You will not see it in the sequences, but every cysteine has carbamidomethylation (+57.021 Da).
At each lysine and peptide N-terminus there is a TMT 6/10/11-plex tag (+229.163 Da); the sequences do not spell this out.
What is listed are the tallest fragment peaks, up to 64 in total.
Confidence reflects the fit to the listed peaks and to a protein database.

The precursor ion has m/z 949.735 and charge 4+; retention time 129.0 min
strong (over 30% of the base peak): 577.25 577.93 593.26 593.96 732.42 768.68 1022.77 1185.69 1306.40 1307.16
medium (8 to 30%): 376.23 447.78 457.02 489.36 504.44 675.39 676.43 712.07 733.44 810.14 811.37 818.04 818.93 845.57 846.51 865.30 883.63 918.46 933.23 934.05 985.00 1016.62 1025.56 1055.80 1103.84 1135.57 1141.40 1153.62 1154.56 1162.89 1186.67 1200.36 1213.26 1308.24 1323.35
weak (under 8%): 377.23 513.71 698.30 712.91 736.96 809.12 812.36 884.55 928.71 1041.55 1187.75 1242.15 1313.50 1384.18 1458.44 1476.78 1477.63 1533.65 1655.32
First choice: SHDEITIQPGDIVMVDESQTGEPGWLGGELK
Reliability: 99%
Mods: only the fixed ones
Matched intensity: 55%
Cleavages seen: 17 of 30
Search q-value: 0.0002
Neutral mass: 3794.911 Da
Explained peaks: 376.23 y1, 377.23 y1 iso1, 457.02 b6 2+, 489.36 y2, 513.71 b7 2+, 577.25 b8 2+, 593.26 y9 2+, 675.39 y4, 676.43 y4 iso1, 698.30 b4, 712.07 b11 2+, 732.42 y5, 733.44 y5 iso1, 736.96 y12 2+, 768.68 b12 2+, 818.04 b13 2+, 845.57 y6, 846.51 y6 iso1, 883.63 b14 2+, 933.23 b15 2+, 1025.56 b7, 1135.57 b8-H2O, 1153.62 b8, 1162.89 b19 2+, 1185.69 y9, 1186.67 y9 iso1, 1213.26 b20 2+, 1306.40 b22 2+

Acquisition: Material from Homo sapiens was analysed. Recorded for this sample: fraction: 17. Proteolytic enzyme: trypsin. How were the spectra acquired? On Orbitrap Fusion Lumos, using CID. Fragment masses are of low resolution, good to about 0.5 m/z.